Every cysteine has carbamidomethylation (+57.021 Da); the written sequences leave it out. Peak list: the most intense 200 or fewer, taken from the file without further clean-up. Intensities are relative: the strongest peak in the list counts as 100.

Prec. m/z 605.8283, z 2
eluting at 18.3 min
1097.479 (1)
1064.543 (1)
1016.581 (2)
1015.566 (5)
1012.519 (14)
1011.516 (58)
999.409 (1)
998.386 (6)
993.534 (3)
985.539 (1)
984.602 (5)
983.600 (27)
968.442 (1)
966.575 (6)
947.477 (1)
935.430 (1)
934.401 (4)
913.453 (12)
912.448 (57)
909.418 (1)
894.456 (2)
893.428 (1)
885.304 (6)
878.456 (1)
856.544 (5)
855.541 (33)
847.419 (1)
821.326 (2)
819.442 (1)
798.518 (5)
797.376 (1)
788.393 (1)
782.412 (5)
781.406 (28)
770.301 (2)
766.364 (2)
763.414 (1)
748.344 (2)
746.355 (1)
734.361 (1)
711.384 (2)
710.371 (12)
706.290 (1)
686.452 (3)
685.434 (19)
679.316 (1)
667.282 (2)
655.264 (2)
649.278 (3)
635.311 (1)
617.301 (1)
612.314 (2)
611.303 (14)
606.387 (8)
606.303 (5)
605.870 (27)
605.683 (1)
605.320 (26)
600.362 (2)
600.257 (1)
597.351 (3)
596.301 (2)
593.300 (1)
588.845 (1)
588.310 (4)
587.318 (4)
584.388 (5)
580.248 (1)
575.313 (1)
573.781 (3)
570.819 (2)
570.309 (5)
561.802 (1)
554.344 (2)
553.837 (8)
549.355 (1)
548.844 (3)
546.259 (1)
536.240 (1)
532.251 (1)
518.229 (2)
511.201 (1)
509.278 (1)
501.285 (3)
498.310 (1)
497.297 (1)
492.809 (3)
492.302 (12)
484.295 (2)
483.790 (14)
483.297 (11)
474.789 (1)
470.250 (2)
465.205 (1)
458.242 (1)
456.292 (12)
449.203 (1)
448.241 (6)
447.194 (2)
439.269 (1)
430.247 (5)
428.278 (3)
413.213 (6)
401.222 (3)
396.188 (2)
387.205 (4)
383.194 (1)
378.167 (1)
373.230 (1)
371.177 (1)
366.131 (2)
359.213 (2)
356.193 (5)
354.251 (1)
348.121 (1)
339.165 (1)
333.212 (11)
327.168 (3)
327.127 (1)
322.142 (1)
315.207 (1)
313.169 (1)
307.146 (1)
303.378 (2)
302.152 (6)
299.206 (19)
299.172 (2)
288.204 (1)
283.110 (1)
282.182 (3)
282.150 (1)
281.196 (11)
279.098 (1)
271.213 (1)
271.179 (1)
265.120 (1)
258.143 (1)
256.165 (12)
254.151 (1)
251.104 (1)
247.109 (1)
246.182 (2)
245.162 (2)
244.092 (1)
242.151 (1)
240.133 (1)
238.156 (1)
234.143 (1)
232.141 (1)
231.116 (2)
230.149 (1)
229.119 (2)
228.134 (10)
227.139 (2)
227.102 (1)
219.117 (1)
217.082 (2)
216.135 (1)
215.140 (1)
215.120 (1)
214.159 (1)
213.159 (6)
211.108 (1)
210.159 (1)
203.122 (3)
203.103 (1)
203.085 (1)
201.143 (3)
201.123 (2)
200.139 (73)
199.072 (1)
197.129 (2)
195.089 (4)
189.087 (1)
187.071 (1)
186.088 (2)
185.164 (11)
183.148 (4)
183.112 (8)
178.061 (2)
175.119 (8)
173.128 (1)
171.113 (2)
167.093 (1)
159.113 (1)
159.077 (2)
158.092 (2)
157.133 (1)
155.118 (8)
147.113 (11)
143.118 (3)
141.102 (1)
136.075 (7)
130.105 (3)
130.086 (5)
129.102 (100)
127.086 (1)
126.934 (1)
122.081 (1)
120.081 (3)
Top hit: AKVMAVYDSVK
Certainty: high, 99%
Modified residues: none | Calculated monoisotopic mass: 1209.6427 Da | Mass error: -0.6 ppm | Share of listed intensity explained: 51% | Bonds covered: 10 of 10 | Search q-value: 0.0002 | Observed mass: 1209.642 Da
Marked peaks: 129.102 -> y1-H2O, 200.139 -> b2, 1011.516 -> y9, 912.448 -> y8, 781.406 -> y7, 299.206 -> b3, 611.303 -> y5, 1012.519 -> y9 13C, 913.453 -> y8 13C, 710.371 -> y6, 281.196 -> b3-H2O, 147.113 -> y1, 333.212 -> y3, 183.112 -> b2-NH3, 136.075 -> imm Y, 302.152 -> int. VMA, 448.241 -> y4, 130.086 -> y1-NH3, 430.247 -> b4, 570.309 -> y10++, 782.412 -> y7 13C, 501.285 -> b5, 130.105 -> y1-H2O 13C, 401.222 -> int. VMAV, 282.182 -> b3-NH3, 201.143 -> b2 13C, 203.122 -> int. VM-CO, 143.118 -> int. AV-CO, 359.213 -> int. KVM, 171.113 -> int. AV, 231.116 -> int. VM, 246.182 -> y2, 366.131 -> int. YDS, 279.098 -> int. YD, 251.104 -> int. YD-CO, 449.203 -> int. AVYD, 348.121 -> int. YDS-H2O, 271.213 -> a3, 203.085 -> int. MA, 1064.543 -> b10, 763.414 -> b7, 378.167 -> int. VYD

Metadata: Proteolysis: trypsin. Fragmentation by HCD.